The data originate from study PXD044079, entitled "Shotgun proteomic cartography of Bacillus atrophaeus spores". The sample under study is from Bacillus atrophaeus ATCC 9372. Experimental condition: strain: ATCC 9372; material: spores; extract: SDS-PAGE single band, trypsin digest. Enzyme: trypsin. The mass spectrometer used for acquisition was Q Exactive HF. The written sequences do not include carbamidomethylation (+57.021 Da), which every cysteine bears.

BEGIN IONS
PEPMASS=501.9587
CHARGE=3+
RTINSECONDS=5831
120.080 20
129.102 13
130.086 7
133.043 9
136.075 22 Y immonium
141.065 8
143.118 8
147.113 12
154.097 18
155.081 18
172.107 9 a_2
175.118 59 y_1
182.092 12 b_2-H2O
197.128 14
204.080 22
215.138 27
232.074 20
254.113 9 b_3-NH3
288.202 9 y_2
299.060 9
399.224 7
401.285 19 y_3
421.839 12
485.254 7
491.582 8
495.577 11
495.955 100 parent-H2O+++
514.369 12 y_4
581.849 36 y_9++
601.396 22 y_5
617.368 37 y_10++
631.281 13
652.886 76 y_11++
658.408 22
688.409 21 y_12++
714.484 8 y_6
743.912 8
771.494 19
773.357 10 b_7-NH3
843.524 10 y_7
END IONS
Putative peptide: QAAAYRELSLLLR
Conf.: almost certain, 99%
Formula: C67H114N20O19
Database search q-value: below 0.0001
From protein: ATP synthase subunit alpha (atpA, A0ABM5M297)
Organism: Bacillus atrophaeus
Precursor neutral mass: 1502.854 Da
Residues the ladder does not order: Y5-R6